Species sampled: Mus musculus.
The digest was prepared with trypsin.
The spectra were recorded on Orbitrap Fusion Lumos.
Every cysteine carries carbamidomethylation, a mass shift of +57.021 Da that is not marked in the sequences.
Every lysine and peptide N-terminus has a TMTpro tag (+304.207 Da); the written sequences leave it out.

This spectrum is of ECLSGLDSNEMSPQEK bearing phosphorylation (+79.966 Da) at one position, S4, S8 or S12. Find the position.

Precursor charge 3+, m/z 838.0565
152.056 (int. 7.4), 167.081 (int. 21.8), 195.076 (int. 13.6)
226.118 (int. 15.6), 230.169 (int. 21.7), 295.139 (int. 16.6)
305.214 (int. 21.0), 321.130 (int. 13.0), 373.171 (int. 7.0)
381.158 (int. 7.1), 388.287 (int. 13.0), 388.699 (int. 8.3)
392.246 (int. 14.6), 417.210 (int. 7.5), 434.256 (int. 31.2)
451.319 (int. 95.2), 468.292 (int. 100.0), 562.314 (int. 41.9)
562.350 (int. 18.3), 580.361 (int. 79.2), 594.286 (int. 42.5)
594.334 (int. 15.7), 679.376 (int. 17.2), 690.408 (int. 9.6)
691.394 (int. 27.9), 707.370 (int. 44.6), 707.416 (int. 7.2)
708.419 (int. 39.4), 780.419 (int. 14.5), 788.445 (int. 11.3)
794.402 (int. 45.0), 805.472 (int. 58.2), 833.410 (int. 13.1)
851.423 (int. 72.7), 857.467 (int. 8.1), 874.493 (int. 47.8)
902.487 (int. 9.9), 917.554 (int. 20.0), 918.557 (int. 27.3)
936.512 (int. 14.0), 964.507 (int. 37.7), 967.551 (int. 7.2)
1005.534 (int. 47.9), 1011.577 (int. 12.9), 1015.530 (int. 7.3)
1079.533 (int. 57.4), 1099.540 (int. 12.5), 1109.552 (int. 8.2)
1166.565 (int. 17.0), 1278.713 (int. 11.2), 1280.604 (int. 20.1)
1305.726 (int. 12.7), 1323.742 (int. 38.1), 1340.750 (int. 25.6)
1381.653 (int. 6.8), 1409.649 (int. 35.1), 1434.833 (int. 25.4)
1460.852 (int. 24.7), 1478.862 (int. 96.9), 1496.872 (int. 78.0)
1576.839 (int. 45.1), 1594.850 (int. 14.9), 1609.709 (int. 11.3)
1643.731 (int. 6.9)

Result: site S12, ECLSGLDSNEMS(ph)PQEK. The modification must be on S12, not on S8, to fit b8 at 1166.565, b9 at 1280.604 and b10 at 1409.649. Checked against b4 at 794.402, b5 at 851.423 and b7 at 1079.533: S12 fits, no fit for S4.

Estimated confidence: near certain, 99%
Fragment matches: 451.319 y1, 580.361 y2, 851.423 b5, 805.472 y4, 1079.533 b7, 1005.534 y6-H3PO4, 874.493 y5-H3PO4, 794.402 b4, 707.370 b3, 594.286 b2, 708.419 y3, 964.507 b6, 1409.649 b10, 434.256 b1, 691.394 y3-NH3, 305.214 cleaved tag, 1280.604 b9, 562.350 y2-H2O, 679.376 a3, 1166.565 b8, 226.118 PQ internal, 936.512 a6, 833.410 b5-H2O, 788.445 y4-NH3, 1609.709 b12-H3PO4, 690.408 y3-H2O, 373.171 SGLD internal, 1643.731 y11-H2O, 1381.653 a10